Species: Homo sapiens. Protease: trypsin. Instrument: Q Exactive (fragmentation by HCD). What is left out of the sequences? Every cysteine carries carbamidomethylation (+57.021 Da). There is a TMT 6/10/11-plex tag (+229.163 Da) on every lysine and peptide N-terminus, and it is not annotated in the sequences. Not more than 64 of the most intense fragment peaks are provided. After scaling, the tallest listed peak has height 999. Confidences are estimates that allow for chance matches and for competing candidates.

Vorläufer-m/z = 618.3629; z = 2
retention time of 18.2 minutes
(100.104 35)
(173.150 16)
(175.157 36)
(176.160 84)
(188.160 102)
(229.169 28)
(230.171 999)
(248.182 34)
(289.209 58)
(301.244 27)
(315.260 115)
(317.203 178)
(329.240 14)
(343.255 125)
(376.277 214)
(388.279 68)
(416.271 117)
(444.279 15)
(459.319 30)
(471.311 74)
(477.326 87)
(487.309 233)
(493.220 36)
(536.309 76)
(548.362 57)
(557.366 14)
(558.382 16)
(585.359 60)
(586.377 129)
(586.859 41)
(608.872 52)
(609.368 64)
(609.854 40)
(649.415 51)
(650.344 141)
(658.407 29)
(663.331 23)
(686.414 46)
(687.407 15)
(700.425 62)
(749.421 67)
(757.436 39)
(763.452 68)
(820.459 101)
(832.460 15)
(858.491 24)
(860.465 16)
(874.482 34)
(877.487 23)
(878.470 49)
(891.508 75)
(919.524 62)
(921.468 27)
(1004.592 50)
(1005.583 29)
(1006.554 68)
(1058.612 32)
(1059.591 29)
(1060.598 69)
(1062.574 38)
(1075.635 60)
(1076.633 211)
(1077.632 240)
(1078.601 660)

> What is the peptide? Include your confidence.
  SVAVNCK (99%)

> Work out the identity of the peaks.
cleaved tag at 230.171, b3 at 487.309, y1 at 376.277, b1 at 317.203, y3 at 650.344, b4 at 586.377, b2 at 416.271, y5 at 820.459, y2 at 536.309, a2 at 388.279, y4 at 749.421, b5 at 700.425, y6 at 919.524, a1 at 289.209, precursor-NH3^2 at 609.854, a3 at 459.319, a4 at 558.382

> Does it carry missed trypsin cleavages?
It has none.

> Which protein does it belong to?
Titin (TTN, Q8WZ42), residues 26799 to 26805.

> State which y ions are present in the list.
y1, y2, y3, y4, y5 and y6.